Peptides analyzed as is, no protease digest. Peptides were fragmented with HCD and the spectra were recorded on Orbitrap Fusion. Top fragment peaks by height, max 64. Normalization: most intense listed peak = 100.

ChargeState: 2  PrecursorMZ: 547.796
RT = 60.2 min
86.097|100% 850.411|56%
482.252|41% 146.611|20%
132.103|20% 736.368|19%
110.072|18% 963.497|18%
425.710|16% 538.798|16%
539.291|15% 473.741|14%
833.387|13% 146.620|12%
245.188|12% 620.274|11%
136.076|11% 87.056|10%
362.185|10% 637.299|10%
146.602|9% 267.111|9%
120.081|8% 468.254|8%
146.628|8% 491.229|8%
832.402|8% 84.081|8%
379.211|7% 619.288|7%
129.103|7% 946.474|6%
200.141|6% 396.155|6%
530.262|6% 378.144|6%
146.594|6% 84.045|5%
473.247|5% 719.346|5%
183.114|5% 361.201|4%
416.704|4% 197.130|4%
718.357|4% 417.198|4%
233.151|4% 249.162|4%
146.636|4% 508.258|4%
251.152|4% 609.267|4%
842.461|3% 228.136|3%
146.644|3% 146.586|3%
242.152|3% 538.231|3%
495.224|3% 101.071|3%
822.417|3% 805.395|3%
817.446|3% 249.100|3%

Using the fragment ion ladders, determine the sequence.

The neutral mass calculated from the precursor m/z 547.796 and charge 2+ is 1093.577 Da.

b ions in order from the N-terminus, measured from a proton (1.007):
b2 242.152: +241.145 = a gap that could be L/I + Q
b3 379.211: +137.059 = H
b4 508.258: +129.047 = E
b5 637.299: +129.041 = E
b6 736.368: +99.069 = V
b7 850.411: +114.043 = N
b8 963.497: +113.086 = L/I
Last b ion to whole peptide (MH+, less water): 113.08 = L/I

From these steps alone: [241.145]HEEVNLL. I and L are not distinguished.

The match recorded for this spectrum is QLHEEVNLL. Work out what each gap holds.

241.145: QL, 241.143 by calculation
The whole peptide comes to 1093.577 Da, against 1093.577 measured.

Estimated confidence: 99%
Ion assignments:
imm. E-H2O 84.045
imm. L/I 86.097
imm. N 87.056
a1+ 101.071
imm. H 110.072
y1+ 132.103
internal NL-CO 200.141
internal NL 228.136
b2+ 242.152
y2+ 245.188
internal HE-H2O 249.100
internal LH 251.152
internal HE 267.111
b3-H2O+ 361.201
b3-NH3+ 362.185
internal HEE-H2O 378.144
b3+ 379.211
internal HEE 396.155
b7-H2O++ 416.704
b7-NH3++ 417.198
b7++ 425.710
b8-H2O++ 473.247
b8-NH3++ 473.741
b8++ 482.252
b4-NH3+ 491.229
internal HEEV 495.224
b4+ 508.258
p-H2O++ 538.798
p-NH3++ 539.291
b5-H2O+ 619.288
b5-NH3+ 620.274
b5+ 637.299
b6-H2O+ 718.357
b6-NH3+ 719.346
b6+ 736.368
a7+ 822.417
b7-H2O+ 832.402
b7-NH3+ 833.387
b7+ 850.411
b8-NH3+ 946.474
b8+ 963.497